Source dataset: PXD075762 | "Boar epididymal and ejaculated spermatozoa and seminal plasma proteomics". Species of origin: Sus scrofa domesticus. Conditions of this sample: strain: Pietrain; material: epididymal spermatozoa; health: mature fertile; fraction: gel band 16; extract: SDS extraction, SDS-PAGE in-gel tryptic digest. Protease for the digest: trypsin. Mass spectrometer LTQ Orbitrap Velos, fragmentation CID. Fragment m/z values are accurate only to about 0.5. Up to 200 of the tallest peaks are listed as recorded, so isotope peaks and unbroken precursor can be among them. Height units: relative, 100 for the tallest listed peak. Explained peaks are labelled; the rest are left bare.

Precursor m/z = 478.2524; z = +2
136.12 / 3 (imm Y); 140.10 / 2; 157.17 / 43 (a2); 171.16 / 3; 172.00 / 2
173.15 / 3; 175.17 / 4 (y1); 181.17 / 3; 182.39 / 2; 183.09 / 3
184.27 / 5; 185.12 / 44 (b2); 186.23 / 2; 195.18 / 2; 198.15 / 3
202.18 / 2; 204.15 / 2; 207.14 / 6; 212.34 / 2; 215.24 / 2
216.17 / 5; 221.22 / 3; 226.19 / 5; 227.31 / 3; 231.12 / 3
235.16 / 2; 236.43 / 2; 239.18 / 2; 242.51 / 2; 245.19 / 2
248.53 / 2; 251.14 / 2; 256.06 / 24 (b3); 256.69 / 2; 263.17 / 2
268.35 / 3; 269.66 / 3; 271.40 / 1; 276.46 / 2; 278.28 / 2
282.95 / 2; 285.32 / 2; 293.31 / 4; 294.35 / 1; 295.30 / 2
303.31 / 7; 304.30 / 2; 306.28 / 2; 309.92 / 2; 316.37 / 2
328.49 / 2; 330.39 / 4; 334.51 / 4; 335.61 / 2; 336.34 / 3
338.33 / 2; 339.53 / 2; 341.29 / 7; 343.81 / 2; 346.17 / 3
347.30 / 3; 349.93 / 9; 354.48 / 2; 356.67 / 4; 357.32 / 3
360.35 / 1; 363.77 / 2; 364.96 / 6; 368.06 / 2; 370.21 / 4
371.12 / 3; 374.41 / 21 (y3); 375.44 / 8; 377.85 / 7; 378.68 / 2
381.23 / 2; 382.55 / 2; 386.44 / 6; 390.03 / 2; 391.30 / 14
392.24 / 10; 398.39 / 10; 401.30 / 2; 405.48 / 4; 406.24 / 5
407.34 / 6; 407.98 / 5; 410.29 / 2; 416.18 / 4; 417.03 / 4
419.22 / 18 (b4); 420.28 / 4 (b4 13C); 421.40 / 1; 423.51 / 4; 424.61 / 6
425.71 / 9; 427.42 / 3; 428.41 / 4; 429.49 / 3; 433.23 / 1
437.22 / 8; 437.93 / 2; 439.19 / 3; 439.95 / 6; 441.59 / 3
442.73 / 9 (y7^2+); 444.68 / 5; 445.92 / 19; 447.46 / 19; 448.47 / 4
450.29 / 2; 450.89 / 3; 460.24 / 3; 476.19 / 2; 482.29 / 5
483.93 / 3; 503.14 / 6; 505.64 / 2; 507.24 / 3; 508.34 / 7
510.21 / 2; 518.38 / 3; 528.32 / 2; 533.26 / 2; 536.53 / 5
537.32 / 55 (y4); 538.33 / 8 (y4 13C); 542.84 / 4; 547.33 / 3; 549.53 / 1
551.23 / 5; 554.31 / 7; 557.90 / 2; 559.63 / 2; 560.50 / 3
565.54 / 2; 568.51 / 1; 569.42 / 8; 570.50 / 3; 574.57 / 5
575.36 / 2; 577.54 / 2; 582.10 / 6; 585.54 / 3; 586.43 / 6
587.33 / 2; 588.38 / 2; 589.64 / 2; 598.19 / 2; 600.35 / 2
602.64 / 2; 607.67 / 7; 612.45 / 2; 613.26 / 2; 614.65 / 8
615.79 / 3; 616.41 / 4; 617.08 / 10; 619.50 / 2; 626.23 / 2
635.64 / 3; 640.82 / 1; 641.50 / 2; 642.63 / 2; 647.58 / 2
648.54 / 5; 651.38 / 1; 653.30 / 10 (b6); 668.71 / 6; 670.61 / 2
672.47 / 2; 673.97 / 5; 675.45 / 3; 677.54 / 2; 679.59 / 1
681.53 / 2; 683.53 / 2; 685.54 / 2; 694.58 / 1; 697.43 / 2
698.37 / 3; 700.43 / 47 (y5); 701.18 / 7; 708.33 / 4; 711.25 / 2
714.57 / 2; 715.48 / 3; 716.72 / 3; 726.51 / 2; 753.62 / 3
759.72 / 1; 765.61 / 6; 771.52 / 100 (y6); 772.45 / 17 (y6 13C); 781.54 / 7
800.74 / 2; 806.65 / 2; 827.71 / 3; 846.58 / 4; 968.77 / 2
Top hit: ALAYYAQR 0.99
Matched intensity: 38% | Bonds covered: 7 of 7 | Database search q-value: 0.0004 | Order taken from the database: none